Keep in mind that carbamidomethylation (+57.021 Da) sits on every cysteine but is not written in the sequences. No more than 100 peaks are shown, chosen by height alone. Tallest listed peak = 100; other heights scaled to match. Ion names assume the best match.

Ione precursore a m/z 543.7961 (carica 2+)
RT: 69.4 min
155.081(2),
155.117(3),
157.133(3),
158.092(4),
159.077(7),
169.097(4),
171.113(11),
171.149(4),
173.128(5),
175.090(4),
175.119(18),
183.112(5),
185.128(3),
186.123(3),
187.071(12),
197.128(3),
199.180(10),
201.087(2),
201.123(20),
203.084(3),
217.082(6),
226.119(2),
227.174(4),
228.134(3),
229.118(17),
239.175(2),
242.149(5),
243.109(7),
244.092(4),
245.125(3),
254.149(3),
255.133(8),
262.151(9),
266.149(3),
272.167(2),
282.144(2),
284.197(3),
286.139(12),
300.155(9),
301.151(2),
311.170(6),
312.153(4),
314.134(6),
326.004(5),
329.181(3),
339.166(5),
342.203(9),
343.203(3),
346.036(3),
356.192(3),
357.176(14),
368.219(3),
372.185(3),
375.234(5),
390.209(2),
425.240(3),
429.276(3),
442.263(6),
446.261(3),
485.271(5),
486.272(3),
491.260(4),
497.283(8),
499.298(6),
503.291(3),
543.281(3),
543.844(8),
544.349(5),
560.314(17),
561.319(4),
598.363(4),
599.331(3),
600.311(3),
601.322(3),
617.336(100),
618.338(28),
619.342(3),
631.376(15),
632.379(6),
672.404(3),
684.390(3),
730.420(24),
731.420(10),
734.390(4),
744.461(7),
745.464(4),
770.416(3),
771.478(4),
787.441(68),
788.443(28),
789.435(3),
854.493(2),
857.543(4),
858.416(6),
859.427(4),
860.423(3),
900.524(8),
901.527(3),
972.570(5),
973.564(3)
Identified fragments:
175.119  y1 +R
262.151  y2 +S
375.234  y3 +L
503.291  y4 +Q
560.314  y5 +G
617.336  y6 +G
730.420  y7 +L
787.441  y8 +G
900.524  y9 +L
187.071  b2 +AD
300.155  b3 +L
357.176  b4 +G
158.092  y1-NH3
245.125  y2-NH3
599.331  y6-H2O
600.311  y6-NH3
770.416  y8-NH3
282.144  b3-H2O
339.166  b4-H2O
159.077  a2
329.181  a4
171.113  LG internal
173.128  LS-CO internal
183.112  LS-H2O internal
201.123  LS internal
228.134  GLG internal
242.149  QL internal
243.109  GGQ internal
284.197  LGL internal
286.139  DLG internal
356.192  LGGQ internal
561.319  y5 isotope
618.338  y6 isotope
619.342  y6 2nd isotope
731.420  y7 isotope
788.443  y8 isotope
901.527  y9 isotope
Plausible peptides:
1) ADLGLGGQLSR - 0.99
PTMs: none
Share of listed intensity explained: 62%
Cleavages seen: 9 of 10
From protein: TPR domain protein (SPO2072, Q5LRQ3)
Residues: 487-497
Species: Ruegeria pomeroyi
Likely also present: IDLIGKDAIK (2+, m/z 543.33): b2 229.118, b3 342.203, y4 446.261, y6 631.376, y7 744.461, y8 857.543, y9 972.570

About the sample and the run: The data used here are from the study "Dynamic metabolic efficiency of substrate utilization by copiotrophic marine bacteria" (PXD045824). The study covers Alteromonas macleodii and Ruegeria pomeroyi DSS-3. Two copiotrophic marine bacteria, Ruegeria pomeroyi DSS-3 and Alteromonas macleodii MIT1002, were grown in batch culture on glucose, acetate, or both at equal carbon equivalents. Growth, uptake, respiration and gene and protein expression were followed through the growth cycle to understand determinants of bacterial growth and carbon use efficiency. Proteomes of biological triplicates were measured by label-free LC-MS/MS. Sample conditions: strain: DSS-3; material: cells; medium: acetate. The digestion used trypsin. Instrument: Orbitrap Fusion.